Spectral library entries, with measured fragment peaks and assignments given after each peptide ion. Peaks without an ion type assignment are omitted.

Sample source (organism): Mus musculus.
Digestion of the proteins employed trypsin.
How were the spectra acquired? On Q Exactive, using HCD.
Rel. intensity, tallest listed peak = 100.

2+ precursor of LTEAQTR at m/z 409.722
74.061;4 [imm T], 84.045;5 [imm E-H2O], 86.097;100 [imm L/I], 101.072;2 [imm Q], 102.056;6 [imm E], 175.119;7 [y1],
187.145;36 [a2], 197.129;11 [b2-H2O], 200.104;2 [internal AQ], 203.103;4 [internal TE-CO], 213.088;3 [internal TE-H2O], 215.140;17 [b2],
231.098;4 [internal TE], 259.142;2 [y2-NH3], 276.167;4 [y2], 326.173;2 [b3-H2O], 344.178;2 [b3], 353.182;2 [y6^2],
404.226;5 [y3], 475.263;17 [y4], 604.304;16 [y5], 705.360;4 [y6]
Certainty: confident

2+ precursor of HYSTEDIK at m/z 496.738
84.082;20 [imm K-NH3], 86.097;28 [imm L/I], 88.040;3 [imm D], 101.108;3 [imm K], 102.056;1 [imm E], 110.072;100 [imm H],
129.103;41 [y1-H2O], 130.087;26 [y1-NH3], 136.076;5 [imm Y], 147.113;59 [y1], 242.187;9 [y2-H2O], 260.198;74 [y2],
273.135;40 [a2], 301.130;55 [b2], 328.114;1 [internal TED-H2O], 346.125;4 [internal TED], 375.226;4 [y3], 388.162;4 [b3],
433.157;7 [internal STED], 487.733;4 [prec-H2O^2], 489.211;3 [b4], 605.311;3 [y5], 618.248;5 [b5], 692.348;25 [y6],
715.271;6 [b6-H2O], 733.280;44 [b6], 855.412;12 [y7]
Certainty: confident

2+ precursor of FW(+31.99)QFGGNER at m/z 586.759
84.045;14 [imm E-H2O], 101.072;14 [imm Q], 120.081;100 [imm F], 175.119;29 [y1], 338.151;3 [a2], 347.135;3 [internal W(+31.99)Q],
366.146;32 [b2], 395.188;10 [y7-H2O^2], 475.228;7 [y4], 494.206;15 [b3], 532.249;62 [y5], 679.316;69 [y6],
789.362;7 [y7-H2O], 790.349;20 [y7-NH3], 807.376;67 [y7], 1008.425;6 [y8-NH3], 1025.439;6 [y8]
Certainty: fairly confident